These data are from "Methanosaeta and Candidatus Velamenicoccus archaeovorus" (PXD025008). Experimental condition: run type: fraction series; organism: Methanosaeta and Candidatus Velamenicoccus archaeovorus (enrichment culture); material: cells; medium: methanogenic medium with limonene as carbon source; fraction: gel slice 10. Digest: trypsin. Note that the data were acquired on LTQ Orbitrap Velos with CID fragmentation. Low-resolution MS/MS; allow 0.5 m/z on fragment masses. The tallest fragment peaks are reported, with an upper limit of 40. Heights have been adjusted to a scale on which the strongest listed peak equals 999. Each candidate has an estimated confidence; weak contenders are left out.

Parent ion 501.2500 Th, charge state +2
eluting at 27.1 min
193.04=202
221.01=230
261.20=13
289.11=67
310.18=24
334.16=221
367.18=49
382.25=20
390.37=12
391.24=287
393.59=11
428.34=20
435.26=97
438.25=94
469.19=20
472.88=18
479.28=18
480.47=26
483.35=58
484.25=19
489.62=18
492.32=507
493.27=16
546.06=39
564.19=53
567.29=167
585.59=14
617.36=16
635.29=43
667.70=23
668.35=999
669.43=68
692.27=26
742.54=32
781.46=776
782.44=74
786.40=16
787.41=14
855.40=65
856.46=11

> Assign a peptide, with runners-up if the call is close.
1. GYITEAGYK (confident, 99%)

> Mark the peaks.
* 193.04 = a2
* 221.01 = b2
* 310.18 = y2
* 334.16 = b3
* 367.18 = y3
* 391.24 = y7^2
* 435.26 = b4
* 438.25 = y4
* 492.32 = parent-H2O^2
* 564.19 = b5
* 567.29 = y5
* 635.29 = b6
* 668.35 = y6
* 669.43 = y6 isotope
* 692.27 = b7
* 781.46 = y7
* 782.44 = y7 isotope
* 855.40 = b8
* 856.46 = b8 isotope